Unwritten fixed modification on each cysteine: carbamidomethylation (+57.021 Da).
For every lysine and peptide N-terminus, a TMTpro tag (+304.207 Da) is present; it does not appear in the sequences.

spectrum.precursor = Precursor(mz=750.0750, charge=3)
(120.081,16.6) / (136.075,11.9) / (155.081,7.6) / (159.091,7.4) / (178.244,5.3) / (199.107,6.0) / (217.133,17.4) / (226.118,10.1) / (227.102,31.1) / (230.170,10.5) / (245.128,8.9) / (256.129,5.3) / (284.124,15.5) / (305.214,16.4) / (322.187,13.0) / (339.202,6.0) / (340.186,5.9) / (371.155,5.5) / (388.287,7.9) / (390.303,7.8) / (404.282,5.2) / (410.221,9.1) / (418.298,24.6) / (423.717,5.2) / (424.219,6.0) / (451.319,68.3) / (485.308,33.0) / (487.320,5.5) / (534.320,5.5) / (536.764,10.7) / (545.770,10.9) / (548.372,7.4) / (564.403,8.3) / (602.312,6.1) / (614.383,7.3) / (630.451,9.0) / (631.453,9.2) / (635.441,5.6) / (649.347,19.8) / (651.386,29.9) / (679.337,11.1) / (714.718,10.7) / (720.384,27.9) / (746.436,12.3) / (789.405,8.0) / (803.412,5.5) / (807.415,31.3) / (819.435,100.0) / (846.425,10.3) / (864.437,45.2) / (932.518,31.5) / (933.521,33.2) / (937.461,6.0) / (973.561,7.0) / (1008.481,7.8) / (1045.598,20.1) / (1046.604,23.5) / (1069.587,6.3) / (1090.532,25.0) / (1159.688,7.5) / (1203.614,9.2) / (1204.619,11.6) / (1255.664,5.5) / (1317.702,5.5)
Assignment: TQDASGPELILPASIEFR (0.99)
Mods: only the fixed ones
Molecular formula: C94[13C]7H163N23[15N]2O32
Calculated monoisotopic mass: 2247.2072 Da
Mass error: -1.8 ppm
Matched intensity: 52%
Bond coverage: 11 of 17
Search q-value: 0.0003
Source protein: Afadin (AFDN, P55196)
Protein positions: 591-608
Measured neutral mass: 2247.203 Da
Order not fixed by the main ion series: T1-Q2, P7-E8, P12-I15, F17-R18
Fragment ions: imm(F) 120.08 | y3 2+ 226.12 | PAS internal 256.13 | GPE internal 284.12 | whole tag 305.21 | y2 322.19 | PEL internal 340.19 | SGPE internal 371.16 | y7 2+ 410.22 | b2 534.32 | b3 649.35 | b4 720.38 | b5-H2O 789.41 | b5 807.42 | y7 819.44 | b6-H2O 846.43 | b6 864.44 | y8 932.52 | y8 13C 933.52 | y9 1045.60 | y9 13C 1046.60 | b8 1090.53 | b9 1203.61 | b9 13C 1204.62

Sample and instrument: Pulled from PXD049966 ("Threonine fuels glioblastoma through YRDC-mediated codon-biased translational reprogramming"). The specimen is from Homo sapiens. Sample conditions: strain: GSC456; material: glioblastoma stem cells; health: glioblastoma; fraction: 04. The enzyme used for digestion was trypsin. Spectra were acquired by HCD fragmentation; the instrument was Orbitrap Fusion Lumos.